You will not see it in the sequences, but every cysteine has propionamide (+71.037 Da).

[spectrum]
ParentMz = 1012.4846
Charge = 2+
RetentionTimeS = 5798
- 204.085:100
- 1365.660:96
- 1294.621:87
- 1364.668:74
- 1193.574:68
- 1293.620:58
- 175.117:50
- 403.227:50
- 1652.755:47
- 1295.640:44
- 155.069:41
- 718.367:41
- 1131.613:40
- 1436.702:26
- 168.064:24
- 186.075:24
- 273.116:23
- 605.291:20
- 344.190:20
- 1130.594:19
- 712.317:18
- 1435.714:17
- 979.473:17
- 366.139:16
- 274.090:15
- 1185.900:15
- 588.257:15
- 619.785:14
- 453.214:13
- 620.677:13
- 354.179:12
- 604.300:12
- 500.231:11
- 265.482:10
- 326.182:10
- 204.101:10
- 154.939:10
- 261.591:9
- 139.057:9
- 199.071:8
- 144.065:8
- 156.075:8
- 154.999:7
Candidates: {"GTGGVDTAATGGVFDISN(deam)LDR": "very high"}
Formula: C84H134N24O34; Calculated monoisotopic mass: 2022.9494 Da; Error: +2.6 ppm; Cleavages seen: 10 of 20; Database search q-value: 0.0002; Protein: Creatine kinase U-type, mitochondrial (CKMT1A, P12532); Protein positions: 354-374
Assignments: [(175.12, "y1"), (273.12, "b4"), (354.18, "b5-H2O"), (403.23, "y3"), (588.26, "b7"), (605.29, "y5"), (712.32, "b9-H2O"), (718.37, "y6"), (1193.57, "y11"), (1294.62, "y12"), (1365.66, "y13"), (1436.70, "y14"), (1652.76, "y16")]

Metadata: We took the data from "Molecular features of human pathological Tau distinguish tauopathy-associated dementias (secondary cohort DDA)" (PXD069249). Sample species: Homo sapiens. Recorded for this sample: material: brain tissue, Brodmann area 39; extract: sarkosyl-insoluble fraction; clinical group: progressive supranuclear palsy. Cleavage enzyme: trypsin. Fragmentation: HCD; instrument: Q Exactive HF.